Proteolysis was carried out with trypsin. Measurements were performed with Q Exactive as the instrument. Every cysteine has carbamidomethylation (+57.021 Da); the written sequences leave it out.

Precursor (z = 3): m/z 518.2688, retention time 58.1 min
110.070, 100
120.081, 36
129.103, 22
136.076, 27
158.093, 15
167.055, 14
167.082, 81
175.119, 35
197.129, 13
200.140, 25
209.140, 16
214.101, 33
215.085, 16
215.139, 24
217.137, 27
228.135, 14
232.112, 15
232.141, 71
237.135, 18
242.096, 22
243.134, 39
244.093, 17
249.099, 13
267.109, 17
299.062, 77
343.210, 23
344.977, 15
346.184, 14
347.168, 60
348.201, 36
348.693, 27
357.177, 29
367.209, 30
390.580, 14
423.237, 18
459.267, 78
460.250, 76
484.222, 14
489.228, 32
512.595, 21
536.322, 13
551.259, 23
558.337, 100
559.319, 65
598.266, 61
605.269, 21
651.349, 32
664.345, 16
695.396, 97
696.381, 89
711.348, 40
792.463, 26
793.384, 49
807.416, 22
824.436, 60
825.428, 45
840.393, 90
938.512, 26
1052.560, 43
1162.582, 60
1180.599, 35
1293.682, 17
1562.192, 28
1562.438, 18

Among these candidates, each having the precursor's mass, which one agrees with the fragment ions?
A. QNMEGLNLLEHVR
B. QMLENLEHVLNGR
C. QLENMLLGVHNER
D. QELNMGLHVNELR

QMLENLEHVLNGR (B).

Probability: 0.99
Annotated peaks: 110.07 = Imm-H; 158.09 = y1-17; 175.12 = y1; 200.14 = internal-NL-28; 209.14 = internal-HV-28; 215.14 = internal-LE-28; 228.14 = internal-NL; 232.11 = a2; 232.14 = y2; 237.14 = internal-HV; 242.10 = b2-18; 243.13 = internal-LE; 244.09 = internal-EN; 249.10 = internal-EH-18; 267.11 = internal-EH; 346.18 = y3; 348.20 = y6^2; 357.18 = internal-LEN; 459.27 = y4; 484.22 = b4-18; 489.23 = b8-18^2; 512.60 = parent-17^3; 558.34 = y5; 598.27 = b5-18; 695.40 = y6; 711.35 = b6-18; 807.42 = y7-17; 824.44 = y7; 840.39 = b7-18; 1180.60 = y10; 1293.68 = y11